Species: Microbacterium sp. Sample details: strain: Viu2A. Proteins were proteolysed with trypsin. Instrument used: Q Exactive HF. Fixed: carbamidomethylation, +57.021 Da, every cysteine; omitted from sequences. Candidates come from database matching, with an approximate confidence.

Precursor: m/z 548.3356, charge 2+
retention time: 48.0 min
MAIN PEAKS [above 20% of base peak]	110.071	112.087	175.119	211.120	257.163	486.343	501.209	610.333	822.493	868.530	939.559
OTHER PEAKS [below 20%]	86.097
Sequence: RAPIGDLVVR
P(correct): 0.99
Competing matches: n/a
Modifications: none | Chemical formula: C48H86N16O13 | Error: +0.6 ppm | Matched intensity: 90% | Neutral mass: 1094.657 Da
Assigned peaks:
86.097	immonium L/I
112.087	immonium R-17
175.119	y1
211.120	b2-17
257.163	y2-17
486.343	y4
610.333	b6
822.493	b8
868.530	y8
939.559	y9